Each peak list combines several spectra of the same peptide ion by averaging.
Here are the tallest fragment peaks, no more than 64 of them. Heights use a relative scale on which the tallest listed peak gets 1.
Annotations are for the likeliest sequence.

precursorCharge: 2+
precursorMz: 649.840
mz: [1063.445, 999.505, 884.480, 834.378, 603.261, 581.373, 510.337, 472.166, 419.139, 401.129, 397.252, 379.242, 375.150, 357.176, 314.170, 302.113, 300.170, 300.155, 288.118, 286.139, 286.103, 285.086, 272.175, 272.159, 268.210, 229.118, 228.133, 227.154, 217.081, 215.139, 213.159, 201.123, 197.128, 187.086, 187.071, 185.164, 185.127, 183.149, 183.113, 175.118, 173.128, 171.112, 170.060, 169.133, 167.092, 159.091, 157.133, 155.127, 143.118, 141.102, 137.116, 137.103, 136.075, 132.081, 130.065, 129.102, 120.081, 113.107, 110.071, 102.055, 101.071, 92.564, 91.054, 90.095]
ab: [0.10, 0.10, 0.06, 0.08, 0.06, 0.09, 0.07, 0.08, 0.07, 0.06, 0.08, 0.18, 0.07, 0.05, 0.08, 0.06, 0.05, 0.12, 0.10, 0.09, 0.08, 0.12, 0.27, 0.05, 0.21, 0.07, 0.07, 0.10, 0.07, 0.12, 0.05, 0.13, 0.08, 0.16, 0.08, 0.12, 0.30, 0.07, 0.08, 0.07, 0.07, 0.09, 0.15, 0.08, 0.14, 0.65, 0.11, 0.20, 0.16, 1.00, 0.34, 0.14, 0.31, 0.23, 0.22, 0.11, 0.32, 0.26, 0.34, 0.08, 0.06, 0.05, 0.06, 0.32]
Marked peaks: 155.127: y(1) +K(+8); 268.210: y(2) +L; 397.252: y(3) +E; 510.337: y(4) +L; 581.373: y(5) +A; 884.480: y(8) +STD; 999.505: y(9) +D; 300.170: b(2) +IW; 137.116: y(1)-H2O; 379.242: y(3)-H2O; 272.175: a(2); 288.118: internal TDA; 300.155: internal DAL; 314.170: internal ALE; 375.150: internal STDA; 419.139: internal DSTD; 102.055: imm. E; 159.091: imm. W
Peptide: IWDSTDALELK(+8)
Match confidence: 0.99
Calculated monoisotopic mass: 1297.6645 Da | Intensity explained: 30% | Backbone bonds with an ion: 7 of 10 | Taxon: Escherichia coli | Stretches of unproven order: I1-W2, S4-D6

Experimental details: Species: Escherichia coli. Fragmentation = HCD.